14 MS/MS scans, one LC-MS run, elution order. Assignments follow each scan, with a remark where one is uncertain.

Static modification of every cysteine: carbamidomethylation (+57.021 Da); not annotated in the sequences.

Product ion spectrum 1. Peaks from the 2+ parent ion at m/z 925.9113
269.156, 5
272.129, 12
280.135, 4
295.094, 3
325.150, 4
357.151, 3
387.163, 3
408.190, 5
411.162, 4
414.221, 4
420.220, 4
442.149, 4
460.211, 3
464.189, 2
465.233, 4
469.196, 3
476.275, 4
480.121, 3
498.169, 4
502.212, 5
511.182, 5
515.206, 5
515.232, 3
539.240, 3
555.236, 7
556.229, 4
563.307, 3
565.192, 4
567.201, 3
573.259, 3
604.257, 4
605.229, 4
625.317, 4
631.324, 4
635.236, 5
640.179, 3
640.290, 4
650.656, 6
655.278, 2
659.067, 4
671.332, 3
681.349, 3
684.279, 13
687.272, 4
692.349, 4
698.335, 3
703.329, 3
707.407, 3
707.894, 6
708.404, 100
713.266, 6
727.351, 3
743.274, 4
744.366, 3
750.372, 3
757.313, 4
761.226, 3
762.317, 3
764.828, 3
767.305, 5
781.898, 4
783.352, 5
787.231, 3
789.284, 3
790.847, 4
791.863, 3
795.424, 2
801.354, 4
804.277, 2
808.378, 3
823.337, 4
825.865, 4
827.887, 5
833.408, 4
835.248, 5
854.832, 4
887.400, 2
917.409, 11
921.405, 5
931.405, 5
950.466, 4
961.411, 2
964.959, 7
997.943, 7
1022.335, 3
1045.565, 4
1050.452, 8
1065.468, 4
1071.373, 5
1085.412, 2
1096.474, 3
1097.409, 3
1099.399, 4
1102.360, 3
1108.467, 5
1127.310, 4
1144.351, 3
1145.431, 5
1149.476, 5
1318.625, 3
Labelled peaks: 476.275 y4, 563.307 y5, 692.349 y6, 921.405 y9, 1050.452 y10, 825.865 y16^2+, 272.129 b3, 573.259 b6, 801.354 b8, 325.150 b4-18, 555.236 b6-18, 684.279 b7-18, 783.352 b8-18, 917.409 precursor-17^2+
Proposed peptide: EAAATEEVEDGGESTEVK
Conf.: 90%
Other contenders: none
Calculated monoisotopic mass: 1849.8065 Da; Error: +0.8 ppm; Intensity explained: 17%; Backbone bonds with an ion: 8 of 17; Protein match: YtxH domain-containing protein (Cthe_0076, A3DBI8); Taxon: Acetivibrio thermocellus

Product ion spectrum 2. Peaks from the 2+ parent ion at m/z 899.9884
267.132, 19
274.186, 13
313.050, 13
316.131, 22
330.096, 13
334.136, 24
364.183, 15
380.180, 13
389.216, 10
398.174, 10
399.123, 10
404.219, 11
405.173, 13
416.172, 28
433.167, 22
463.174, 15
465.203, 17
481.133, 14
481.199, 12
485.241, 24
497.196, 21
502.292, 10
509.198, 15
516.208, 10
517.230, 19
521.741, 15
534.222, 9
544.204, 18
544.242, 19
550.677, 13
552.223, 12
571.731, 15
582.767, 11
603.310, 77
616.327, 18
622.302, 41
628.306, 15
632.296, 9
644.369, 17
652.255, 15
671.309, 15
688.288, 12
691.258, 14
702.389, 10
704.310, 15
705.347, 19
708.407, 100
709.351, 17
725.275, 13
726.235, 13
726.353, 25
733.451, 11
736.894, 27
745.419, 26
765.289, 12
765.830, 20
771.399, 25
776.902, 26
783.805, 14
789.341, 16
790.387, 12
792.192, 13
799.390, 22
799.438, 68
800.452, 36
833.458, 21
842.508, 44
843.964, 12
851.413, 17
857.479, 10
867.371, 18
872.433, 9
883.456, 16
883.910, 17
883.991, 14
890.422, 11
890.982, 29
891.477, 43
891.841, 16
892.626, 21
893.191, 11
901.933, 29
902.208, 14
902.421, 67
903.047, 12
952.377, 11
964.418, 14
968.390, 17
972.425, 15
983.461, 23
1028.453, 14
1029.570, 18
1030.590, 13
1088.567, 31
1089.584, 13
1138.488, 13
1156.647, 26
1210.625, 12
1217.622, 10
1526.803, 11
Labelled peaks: 274.186 y2, 389.216 y3, 502.292 y4, 745.419 y7, 1156.647 y11, 771.399 b7, 1210.625 b12, 851.413 b8-17, 890.982 precursor-18^2+, 891.477 precursor-17^2+
Proposed peptide: IVDSNNKPVSGVSIDVR
Conf.: 90%
Other contenders: none
Calculated monoisotopic mass: 1797.9585 Da; Error: +2.1 ppm; Intensity explained: 11%; Backbone bonds with an ion: 7 of 16; Protein match: Beta-xylanase (Cthe_2590, A3DIL1); Taxon: Acetivibrio thermocellus

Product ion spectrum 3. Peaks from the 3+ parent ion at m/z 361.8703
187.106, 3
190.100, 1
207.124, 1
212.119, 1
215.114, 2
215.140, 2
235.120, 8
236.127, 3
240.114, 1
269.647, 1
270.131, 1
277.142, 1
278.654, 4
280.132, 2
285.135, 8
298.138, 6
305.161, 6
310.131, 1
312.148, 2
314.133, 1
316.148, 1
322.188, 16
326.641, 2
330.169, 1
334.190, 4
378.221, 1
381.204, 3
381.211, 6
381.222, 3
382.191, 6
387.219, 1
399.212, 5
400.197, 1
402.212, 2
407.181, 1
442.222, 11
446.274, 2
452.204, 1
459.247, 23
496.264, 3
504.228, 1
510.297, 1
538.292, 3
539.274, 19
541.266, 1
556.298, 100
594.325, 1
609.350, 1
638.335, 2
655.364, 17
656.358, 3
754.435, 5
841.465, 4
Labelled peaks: 322.188 y2, 459.247 y3, 556.298 y4, 278.654 y4^2+, 655.364 y5, 754.435 y6, 841.465 y7, 330.169 b3, 305.161 y2-17, 442.222 y3-17, 538.292 y4-18, 539.274 y4-17, 638.335 y5-17, 510.297 b5-18, 215.140 a2, 187.106 int(SV), 207.124 int(PH-28), 235.120 int(PH), 285.135 int(HF), 298.138 int(ESV-18), 316.148 int(ESV), 334.190 int(VPH)
Proposed peptide: LESVVPHFR
Conf.: 99%
Other contenders: none
Calculated monoisotopic mass: 1082.5873 Da; Error: +1.7 ppm; Intensity explained: 79%; Backbone bonds with an ion: 6 of 8; Protein match: Beta-xylanase (Cthe_2590, A3DIL1); Taxon: Acetivibrio thermocellus

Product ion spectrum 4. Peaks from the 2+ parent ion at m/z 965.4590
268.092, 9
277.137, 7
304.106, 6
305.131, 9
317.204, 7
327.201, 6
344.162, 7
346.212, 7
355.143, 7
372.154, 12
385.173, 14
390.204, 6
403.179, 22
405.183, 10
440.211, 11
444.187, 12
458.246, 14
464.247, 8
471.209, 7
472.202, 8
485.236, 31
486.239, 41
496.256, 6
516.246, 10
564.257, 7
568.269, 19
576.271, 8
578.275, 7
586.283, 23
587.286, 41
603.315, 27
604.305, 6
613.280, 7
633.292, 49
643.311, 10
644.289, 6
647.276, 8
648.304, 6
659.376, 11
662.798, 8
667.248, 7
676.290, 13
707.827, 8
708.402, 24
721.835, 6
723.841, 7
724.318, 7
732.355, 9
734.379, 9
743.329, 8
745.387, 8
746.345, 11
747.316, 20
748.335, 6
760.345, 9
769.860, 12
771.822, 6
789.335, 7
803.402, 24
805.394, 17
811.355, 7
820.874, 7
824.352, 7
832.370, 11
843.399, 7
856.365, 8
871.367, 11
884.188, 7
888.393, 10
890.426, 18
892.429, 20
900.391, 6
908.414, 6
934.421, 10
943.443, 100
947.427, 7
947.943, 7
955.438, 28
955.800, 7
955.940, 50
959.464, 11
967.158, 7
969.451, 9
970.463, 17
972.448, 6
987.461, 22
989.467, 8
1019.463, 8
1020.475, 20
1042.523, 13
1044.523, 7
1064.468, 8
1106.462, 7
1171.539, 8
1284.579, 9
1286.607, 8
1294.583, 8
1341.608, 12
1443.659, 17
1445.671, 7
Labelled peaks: 390.204 y3, 676.290 y6, 747.316 y7, 943.443 y9, 1042.523 y10, 1171.539 y11, 586.283 y11^2+, 707.827 y13^2+, 403.179 b4, 888.393 b8, 987.461 b9, 486.239 y4-18, 805.394 y15-17^2+, 385.173 b4-18, 613.280 b6-17, 871.367 b8-17, 969.451 b9-18, 959.464 a9, 327.201 int(VLN), 440.211 int(PVADG), 472.202 int(NEEV)
Proposed peptide: DTSVLNEEVPVADGNNEK
Conf.: 90%
Other contenders: none
Calculated monoisotopic mass: 1928.8963 Da; Error: +3.7 ppm; Intensity explained: 30%; Backbone bonds with an ion: 8 of 17; Protein match: Glycosyltransferase 36 (Cthe_2989, A3DJQ6); Taxon: Acetivibrio thermocellus

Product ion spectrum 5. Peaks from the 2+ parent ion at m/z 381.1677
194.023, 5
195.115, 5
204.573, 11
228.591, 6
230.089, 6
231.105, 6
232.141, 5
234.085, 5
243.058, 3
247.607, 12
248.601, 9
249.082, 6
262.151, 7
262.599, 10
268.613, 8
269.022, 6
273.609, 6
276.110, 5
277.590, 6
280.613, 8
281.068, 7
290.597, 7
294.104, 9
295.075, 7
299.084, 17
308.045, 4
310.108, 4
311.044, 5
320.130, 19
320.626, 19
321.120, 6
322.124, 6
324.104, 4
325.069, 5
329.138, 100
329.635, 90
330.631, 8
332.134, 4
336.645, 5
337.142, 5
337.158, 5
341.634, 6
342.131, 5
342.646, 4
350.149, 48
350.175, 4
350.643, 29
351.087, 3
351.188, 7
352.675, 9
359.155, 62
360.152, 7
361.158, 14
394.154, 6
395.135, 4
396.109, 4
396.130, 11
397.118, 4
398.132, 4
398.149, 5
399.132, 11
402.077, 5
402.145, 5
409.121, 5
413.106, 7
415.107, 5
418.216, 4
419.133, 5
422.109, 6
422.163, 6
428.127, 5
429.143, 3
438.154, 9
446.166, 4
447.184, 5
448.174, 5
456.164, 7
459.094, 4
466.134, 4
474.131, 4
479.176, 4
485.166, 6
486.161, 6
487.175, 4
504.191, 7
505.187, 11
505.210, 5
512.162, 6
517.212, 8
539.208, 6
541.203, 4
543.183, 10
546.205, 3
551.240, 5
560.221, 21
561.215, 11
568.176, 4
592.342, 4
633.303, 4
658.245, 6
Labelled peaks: none made
Proposed peptide: no peptide assigned

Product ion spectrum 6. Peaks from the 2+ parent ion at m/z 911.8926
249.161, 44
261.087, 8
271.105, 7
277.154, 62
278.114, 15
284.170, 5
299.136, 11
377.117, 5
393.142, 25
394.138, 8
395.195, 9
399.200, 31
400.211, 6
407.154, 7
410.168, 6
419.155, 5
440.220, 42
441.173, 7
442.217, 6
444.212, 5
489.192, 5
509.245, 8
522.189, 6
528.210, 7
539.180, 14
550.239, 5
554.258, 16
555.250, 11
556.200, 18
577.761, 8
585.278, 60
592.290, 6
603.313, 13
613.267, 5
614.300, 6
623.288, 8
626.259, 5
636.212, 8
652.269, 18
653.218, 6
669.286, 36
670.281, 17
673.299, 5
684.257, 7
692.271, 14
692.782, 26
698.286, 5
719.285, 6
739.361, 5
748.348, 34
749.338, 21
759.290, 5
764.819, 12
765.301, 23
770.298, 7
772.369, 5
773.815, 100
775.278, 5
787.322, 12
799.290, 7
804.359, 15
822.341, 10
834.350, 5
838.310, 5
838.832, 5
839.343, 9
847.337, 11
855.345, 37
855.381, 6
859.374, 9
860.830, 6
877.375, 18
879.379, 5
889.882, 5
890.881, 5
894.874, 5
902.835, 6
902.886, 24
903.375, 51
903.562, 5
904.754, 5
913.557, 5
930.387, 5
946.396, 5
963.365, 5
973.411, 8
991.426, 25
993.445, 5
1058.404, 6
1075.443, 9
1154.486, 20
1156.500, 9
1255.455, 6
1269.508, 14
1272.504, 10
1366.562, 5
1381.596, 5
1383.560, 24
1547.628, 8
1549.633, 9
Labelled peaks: 284.170 y2, 399.200 y3, 585.278 y4, 748.348 y5, 877.375 y6, 991.426 y7, 1154.486 y8, 1269.508 y9, 1383.560 y10, 692.271 y10^2+, 773.815 y11^2+, 855.345 y12^2+, 277.154 b2, 440.220 b3, 554.258 b4, 669.286 b5, 946.396 b7, 1075.443 b8, 838.832 b12^2+, 859.374 y6-18, 973.411 y7-18, 626.259 y9-18^2+, 764.819 y11-18^2+, 765.301 y11-17^2+, 652.269 b5-17, 1058.404 b8-17, 249.161 a2, 902.886 precursor-18^2+, 903.375 precursor-17^2+, 278.114 int(YN), 393.142 int(YND), 407.154 int(YNE), 441.173 int(YYN), 556.200 int(YYND)
Proposed peptide: LYYNDYNEYWDHK
Conf.: 99%
Other contenders: none
Calculated monoisotopic mass: 1821.7635 Da; Error: +3.9 ppm; Intensity explained: 63%; Backbone bonds with an ion: 12 of 12; Protein match: Beta-xylanase (Cthe_0912, A3DDW7); Taxon: Acetivibrio thermocellus

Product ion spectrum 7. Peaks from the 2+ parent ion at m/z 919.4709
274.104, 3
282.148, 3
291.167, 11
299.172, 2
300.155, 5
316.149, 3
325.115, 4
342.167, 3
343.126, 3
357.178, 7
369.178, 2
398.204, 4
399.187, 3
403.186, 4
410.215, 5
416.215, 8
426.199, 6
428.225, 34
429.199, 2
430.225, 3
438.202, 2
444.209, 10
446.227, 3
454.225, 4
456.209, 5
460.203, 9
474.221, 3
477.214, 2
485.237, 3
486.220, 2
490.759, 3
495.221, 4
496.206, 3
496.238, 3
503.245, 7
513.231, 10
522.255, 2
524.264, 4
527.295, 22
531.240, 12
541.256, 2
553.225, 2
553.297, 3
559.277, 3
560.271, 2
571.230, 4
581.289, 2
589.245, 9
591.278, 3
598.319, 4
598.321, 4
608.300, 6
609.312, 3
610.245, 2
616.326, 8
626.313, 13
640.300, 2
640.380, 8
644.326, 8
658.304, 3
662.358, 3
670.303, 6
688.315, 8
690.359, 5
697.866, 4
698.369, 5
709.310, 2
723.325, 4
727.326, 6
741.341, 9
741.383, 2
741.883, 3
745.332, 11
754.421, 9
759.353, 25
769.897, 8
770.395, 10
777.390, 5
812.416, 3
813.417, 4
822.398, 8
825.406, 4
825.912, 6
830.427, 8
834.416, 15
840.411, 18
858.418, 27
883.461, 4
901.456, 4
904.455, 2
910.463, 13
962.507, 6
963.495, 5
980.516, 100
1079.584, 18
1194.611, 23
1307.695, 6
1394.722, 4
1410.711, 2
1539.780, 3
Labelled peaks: 541.256 y9^2+, 1194.611 y10, 1307.695 y11, 769.897 y14^2+, 300.155 b3, 474.221 b5, 531.240 b6, 644.326 b7, 282.148 b3-18, 369.178 b4-18, 456.209 b5-18, 513.231 b6-18, 626.313 b7-18, 446.227 a5, 503.245 a6, 910.463 precursor-18^2+, 770.395 y14^2+ iso1
Proposed peptide: IDASSGIISEYIPDTTR
Conf.: 90%
Other contenders: none
Calculated monoisotopic mass: 1836.9105 Da; Error: +9.1 ppm; Intensity explained: 18%; Backbone bonds with an ion: 5 of 16; Protein match: Ricin B lectin (Cthe_0661, A3DD67); Taxon: Acetivibrio thermocellus

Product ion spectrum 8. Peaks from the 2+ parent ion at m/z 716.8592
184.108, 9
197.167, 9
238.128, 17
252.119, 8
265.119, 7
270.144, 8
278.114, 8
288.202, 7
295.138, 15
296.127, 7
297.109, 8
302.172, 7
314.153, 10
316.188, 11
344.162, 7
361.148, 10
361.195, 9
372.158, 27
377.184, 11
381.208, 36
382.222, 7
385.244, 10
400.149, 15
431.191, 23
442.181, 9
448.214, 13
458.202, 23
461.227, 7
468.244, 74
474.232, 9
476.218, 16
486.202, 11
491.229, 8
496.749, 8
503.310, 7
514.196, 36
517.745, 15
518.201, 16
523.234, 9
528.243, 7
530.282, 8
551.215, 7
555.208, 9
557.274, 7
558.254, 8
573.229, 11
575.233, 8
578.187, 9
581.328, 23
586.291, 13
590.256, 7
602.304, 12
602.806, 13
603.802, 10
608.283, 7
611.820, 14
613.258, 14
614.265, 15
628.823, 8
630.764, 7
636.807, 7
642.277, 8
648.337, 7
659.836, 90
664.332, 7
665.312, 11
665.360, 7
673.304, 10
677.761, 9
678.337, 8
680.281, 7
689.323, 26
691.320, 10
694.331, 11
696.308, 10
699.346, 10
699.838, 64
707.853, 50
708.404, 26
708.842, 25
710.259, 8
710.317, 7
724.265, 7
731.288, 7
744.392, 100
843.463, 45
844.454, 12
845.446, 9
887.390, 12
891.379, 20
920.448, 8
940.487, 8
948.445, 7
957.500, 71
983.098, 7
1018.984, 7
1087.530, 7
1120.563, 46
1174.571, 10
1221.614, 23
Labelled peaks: 381.208 y3, 468.244 y4, 581.328 y5, 744.392 y6, 843.463 y7, 957.500 y8, 1120.563 y9, 1221.614 y10, 659.836 y11^2+, 476.218 b4, 590.256 b5, 689.323 b6, 602.304 y10-18^2+, 295.138 b3-18, 296.127 b3-17, 458.202 b4-18, 573.229 b5-17, 948.445 b8-17, 184.108 a2, 707.853 precursor-18^2+, 265.119 int(TY), 278.114 int(YN), 377.184 int(YNV), 602.806 y10-18^2+ iso1
Proposed peptide: NPTYNVYLSAYK
Conf.: 99%
Other contenders: none
Calculated monoisotopic mass: 1431.7034 Da; Error: +0.3 ppm; Intensity explained: 46%; Backbone bonds with an ion: 9 of 11; Protein match: Carbohydrate binding family 6 (Cthe_3012, A3DJS9); Taxon: Acetivibrio thermocellus

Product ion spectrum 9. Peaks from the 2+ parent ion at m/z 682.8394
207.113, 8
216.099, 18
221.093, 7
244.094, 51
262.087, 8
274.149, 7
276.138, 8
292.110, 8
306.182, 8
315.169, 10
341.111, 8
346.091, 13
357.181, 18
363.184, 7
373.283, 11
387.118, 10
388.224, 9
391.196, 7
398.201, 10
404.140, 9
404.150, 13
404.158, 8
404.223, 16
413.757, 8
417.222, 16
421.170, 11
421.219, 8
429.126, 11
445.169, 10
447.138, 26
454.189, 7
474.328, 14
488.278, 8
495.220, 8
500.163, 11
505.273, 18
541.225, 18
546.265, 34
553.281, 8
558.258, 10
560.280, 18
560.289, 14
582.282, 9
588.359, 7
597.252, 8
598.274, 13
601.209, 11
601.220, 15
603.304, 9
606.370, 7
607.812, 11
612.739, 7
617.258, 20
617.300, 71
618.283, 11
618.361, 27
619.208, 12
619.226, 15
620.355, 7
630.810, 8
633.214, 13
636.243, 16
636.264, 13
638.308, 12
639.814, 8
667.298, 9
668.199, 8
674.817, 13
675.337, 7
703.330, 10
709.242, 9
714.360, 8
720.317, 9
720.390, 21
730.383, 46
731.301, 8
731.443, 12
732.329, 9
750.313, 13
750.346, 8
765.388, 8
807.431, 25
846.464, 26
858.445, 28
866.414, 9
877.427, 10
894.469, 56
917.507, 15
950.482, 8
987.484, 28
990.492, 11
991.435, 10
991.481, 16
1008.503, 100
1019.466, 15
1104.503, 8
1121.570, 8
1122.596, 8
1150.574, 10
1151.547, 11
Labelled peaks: 373.283 y3, 474.328 y4, 720.390 y6, 807.431 y7, 404.223 y7^2+, 894.469 y8, 1008.503 y9, 1121.570 y10, 244.094 b3, 357.181 b4, 558.258 b6, 877.427 y8-17, 990.492 y9-18, 991.481 y9-17, 454.189 b5-17, 541.225 b6-17, 216.099 a3, 315.169 int(INS), 404.140 int(NSSD)
Proposed peptide: DGAINSSDMTILK
Conf.: 99%
Other contenders: none
Calculated monoisotopic mass: 1363.6653 Da; Error: -0.8 ppm; Intensity explained: 29%; Backbone bonds with an ion: 7 of 12; Protein match: Endoglucanase A (celA, A3DC29); Taxon: Acetivibrio thermocellus

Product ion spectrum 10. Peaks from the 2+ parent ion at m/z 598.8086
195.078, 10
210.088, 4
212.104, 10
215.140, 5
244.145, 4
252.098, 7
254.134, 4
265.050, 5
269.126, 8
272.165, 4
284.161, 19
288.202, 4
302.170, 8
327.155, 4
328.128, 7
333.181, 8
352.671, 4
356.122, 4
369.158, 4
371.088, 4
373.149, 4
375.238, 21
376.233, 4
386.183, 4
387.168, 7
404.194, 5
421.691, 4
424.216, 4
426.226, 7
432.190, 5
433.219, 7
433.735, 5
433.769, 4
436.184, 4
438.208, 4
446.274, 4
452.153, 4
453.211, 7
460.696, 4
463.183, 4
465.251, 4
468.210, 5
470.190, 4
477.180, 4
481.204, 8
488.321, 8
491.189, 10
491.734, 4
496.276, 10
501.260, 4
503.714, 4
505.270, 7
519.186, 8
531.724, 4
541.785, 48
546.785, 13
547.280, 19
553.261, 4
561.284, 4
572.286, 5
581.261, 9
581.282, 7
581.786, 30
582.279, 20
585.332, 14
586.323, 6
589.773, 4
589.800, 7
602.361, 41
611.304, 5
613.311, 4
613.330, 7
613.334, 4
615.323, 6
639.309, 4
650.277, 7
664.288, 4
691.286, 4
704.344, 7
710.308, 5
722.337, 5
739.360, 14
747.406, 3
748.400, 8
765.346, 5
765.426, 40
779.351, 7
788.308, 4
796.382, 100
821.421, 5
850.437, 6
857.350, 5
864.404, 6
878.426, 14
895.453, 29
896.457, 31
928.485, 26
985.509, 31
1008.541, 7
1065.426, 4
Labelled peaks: 288.202 y2, 375.238 y3, 488.321 y4, 602.361 y5, 765.426 y6, 928.485 y7, 985.509 y8, 541.785 y9^2+, 212.104 b2, 269.126 b3, 432.190 b4, 585.332 y5-17, 747.406 y6-18, 748.400 y6-17, 195.078 b2-17, 252.098 b3-17, 691.286 b6-18, 404.194 a4, 589.800 precursor-18^2+
Proposed peptide: NPGYYNLSLR
Conf.: 99%
Other contenders: none
Calculated monoisotopic mass: 1195.5986 Da; Error: +3.4 ppm; Intensity explained: 31%; Backbone bonds with an ion: 8 of 9; Protein match: Carbohydrate binding family 6 (Cthe_2193, A3DHG6); Taxon: Acetivibrio thermocellus

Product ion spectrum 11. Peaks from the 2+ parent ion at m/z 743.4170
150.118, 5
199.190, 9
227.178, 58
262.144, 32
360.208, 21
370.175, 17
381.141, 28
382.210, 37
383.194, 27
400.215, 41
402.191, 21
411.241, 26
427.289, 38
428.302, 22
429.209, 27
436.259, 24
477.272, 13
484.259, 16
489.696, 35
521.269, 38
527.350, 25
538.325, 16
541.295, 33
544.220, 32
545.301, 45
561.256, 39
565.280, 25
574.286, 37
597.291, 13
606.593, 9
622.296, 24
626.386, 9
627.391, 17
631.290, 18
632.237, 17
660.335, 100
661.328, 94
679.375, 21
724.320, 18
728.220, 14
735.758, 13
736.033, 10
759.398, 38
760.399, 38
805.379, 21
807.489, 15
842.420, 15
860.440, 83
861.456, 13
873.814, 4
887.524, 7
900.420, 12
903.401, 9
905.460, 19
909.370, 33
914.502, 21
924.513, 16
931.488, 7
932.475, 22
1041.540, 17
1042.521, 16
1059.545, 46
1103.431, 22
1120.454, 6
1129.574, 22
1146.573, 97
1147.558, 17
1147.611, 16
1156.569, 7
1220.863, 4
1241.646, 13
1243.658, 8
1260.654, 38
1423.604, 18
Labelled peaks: 545.301 y5, 660.335 y6, 759.398 y7, 860.440 y8, 931.488 y9, 1059.545 y10, 1146.573 y11, 227.178 b2, 427.289 b4, 626.386 b6, 429.209 y4-17, 842.420 y8-18, 1041.540 y10-18, 1042.521 y10-17, 521.269 y10-18^2+, 565.280 y11-17^2+, 1241.646 y12-18, 538.325 b5-17, 924.513 b9-17, 400.215 int(LSQA)
Proposed peptide: LILSQATVDVSPSR
Conf.: 99%
Other contenders: none
Calculated monoisotopic mass: 1484.8199 Da; Error: -0.3 ppm; Intensity explained: 40%; Backbone bonds with an ion: 8 of 13; Protein match: D-ribose pyranase (Cthe_0395, A3DCF4); Taxon: Acetivibrio thermocellus

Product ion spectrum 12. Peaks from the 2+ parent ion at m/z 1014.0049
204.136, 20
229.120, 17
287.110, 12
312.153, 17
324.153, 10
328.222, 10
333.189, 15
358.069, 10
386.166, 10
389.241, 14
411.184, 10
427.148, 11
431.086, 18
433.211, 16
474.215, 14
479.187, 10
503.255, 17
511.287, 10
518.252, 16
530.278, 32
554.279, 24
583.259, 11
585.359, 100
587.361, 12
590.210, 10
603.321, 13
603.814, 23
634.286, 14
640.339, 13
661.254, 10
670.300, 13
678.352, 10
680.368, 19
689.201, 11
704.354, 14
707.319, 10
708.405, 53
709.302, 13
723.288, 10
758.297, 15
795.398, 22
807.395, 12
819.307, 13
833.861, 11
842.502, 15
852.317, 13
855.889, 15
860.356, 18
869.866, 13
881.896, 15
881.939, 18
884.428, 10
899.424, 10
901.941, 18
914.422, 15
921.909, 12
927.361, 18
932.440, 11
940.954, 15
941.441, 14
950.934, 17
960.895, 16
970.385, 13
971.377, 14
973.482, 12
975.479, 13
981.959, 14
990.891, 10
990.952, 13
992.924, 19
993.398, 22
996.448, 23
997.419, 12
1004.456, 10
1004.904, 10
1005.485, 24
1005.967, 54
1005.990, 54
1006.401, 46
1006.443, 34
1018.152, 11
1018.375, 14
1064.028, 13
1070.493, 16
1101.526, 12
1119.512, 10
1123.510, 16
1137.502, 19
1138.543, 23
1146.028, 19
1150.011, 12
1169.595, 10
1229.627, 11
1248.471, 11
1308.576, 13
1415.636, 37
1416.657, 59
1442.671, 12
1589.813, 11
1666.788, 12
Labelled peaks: 389.241 y3, 585.359 y5, 899.424 y16^2+, 474.215 b4, 914.422 b9, 1442.671 b13, 884.428 b16^2+, 940.954 b17^2+, 704.354 y12-18^2+, 932.440 b17-17^2+, 1005.485 precursor-17^2+, 1005.990 precursor-17^2+ iso1
Proposed peptide: TKEDAGPTNNWIDPVELK
Conf.: 90%
Other contenders: none
Calculated monoisotopic mass: 2026.0007 Da; Error: -2.7 ppm; Intensity explained: 17%; Backbone bonds with an ion: 7 of 17; Protein match: Phosphoenolpyruvate carboxykinase [GTP] (pckG, A3DJE3); Taxon: Acetivibrio thermocellus

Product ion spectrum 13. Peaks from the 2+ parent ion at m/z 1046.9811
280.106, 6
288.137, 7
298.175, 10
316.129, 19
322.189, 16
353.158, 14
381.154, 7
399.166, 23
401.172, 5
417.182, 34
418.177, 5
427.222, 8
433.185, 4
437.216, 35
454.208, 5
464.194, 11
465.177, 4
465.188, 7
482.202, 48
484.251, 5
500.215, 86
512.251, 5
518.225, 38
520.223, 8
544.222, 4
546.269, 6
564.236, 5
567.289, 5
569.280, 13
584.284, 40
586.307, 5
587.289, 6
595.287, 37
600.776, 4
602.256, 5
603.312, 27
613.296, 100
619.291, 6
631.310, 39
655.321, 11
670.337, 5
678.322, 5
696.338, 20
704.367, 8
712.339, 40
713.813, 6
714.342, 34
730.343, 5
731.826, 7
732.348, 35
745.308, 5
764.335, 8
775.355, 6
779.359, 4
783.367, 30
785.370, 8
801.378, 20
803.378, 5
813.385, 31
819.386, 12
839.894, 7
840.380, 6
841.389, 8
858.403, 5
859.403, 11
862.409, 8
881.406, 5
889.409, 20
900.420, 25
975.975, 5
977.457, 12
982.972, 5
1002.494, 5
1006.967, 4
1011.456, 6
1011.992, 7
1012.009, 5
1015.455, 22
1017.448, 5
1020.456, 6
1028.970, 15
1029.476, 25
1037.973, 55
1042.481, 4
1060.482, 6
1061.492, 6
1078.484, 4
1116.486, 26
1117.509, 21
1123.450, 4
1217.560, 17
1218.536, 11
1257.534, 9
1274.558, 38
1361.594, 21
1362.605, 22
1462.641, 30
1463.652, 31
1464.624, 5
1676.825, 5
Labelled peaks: 322.189 y2, 437.216 y3, 584.284 y4, 655.321 y5, 712.339 y6, 813.385 y7, 900.420 y8, 1015.455 y9, 1116.486 y10, 1217.560 y11, 1274.558 y12, 1361.594 y13, 1462.641 y14, 731.826 y14^2+, 889.409 y17^2+, 316.129 b2, 417.182 b3, 518.225 b4, 631.310 b5, 732.348 b6, 819.386 b7, 977.457 b9, 1257.534 y12-17, 779.359 y15-18^2+, 399.166 b3-18, 500.215 b4-18, 613.296 b5-18, 714.342 b6-18, 801.378 b7-18, 858.403 b8-18, 1060.482 b10-18, 288.137 a2, 603.312 a5, 1037.973 precursor-18^2+, 1061.492 b10-18 iso1, 1362.605 y13 iso1, 1463.652 y14 iso1
Proposed peptide: EWTTITSGTTDSTGAFDFR
Conf.: 99%
Other contenders: none
Calculated monoisotopic mass: 2091.9385 Da; Error: +4.4 ppm; Intensity explained: 65%; Backbone bonds with an ion: 16 of 18; Protein match: Beta-xylanase (Cthe_2590, A3DIL1); Taxon: Acetivibrio thermocellus

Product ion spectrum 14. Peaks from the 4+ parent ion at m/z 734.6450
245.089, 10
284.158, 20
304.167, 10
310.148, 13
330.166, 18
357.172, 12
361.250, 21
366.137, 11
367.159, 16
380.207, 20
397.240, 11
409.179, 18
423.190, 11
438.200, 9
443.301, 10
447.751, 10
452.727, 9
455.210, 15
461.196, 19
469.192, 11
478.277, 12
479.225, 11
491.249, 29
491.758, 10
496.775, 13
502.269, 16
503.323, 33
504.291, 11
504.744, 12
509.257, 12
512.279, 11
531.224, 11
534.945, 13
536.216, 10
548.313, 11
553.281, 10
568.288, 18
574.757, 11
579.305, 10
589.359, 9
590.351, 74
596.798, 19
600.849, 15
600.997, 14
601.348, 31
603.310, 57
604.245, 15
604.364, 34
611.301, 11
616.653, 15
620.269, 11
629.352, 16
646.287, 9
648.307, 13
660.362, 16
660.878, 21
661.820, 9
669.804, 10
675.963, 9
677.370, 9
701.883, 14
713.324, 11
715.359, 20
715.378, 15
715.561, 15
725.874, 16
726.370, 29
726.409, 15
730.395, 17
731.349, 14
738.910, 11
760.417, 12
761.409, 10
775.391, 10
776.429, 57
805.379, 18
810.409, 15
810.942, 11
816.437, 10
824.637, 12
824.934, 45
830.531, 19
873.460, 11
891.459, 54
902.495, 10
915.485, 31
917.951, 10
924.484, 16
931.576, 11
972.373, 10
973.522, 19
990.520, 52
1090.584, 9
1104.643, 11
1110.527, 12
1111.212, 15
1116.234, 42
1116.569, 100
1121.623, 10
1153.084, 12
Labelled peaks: 361.250 y3, 503.323 y5, 590.351 y6, 776.429 y7, 891.459 y8, 990.520 y9, 660.362 b12^2+, 760.417 b14^2+, 824.934 b15^2+, 873.460 b16^2+, 973.522 b18^2+, 380.207 y7-17^2+, 701.883 b13-18^2+, 816.437 b15-17^2+, 915.485 b17-17^2+, 730.395 precursor-17^4+, 330.166 int(TVE), 646.287 int(PFTDAN)
Proposed peptide: VVKPFTDANPHITVEPTVVDWSAALTK
Conf.: 90%
Other contenders: none
Calculated monoisotopic mass: 2934.5491 Da; Error: +0.6 ppm; Intensity explained: 29%; Backbone bonds with an ion: 10 of 26; Protein match: Extracellular solute-binding protein family 1 (Cthe_1020, A3DE73); Taxon: Acetivibrio thermocellus

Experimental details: Origin (species): Acetivibrio thermocellus DSM 2360. Sample details: strain: DSM 2360; material: secretome; medium: MTC medium with cellobiose. The protease here was trypsin. Instrument = timsTOF HT.